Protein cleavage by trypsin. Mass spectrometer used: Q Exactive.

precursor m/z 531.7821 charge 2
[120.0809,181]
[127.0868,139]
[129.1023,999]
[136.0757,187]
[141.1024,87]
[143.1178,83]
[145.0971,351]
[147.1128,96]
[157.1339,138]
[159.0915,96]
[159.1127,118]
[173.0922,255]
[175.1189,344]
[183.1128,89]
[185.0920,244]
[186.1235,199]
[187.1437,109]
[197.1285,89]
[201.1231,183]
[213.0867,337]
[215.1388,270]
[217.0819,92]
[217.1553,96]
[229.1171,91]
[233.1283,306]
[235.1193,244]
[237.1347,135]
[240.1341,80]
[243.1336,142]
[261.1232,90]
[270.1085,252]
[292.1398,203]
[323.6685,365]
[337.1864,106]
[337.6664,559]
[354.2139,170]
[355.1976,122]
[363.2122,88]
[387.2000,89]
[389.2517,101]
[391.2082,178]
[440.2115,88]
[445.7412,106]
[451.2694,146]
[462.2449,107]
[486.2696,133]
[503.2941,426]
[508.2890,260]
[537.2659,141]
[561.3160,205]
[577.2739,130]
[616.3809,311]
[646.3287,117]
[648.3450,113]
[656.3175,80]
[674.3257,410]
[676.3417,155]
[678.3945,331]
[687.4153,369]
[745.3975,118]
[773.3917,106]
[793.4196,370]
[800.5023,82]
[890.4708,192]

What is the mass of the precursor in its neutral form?
1061.550 Da. Working: subtract the proton mass 1.00728 from the m/z, then multiply by 2.

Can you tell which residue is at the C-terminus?
Valine, i.e. V.

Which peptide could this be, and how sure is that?
ATPDGLGPHVV (prob. 0.99)

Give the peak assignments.
a2 at 145.0971 | b2 at 173.0922 | y2 at 217.1553 | y3 at 354.2139 | y9++ at 445.7412 | y4 at 451.2694 | y5 at 508.2890 | b6-H2O at 537.2659 | y7 at 678.3945 | y8 at 793.4196 | y9 at 890.4708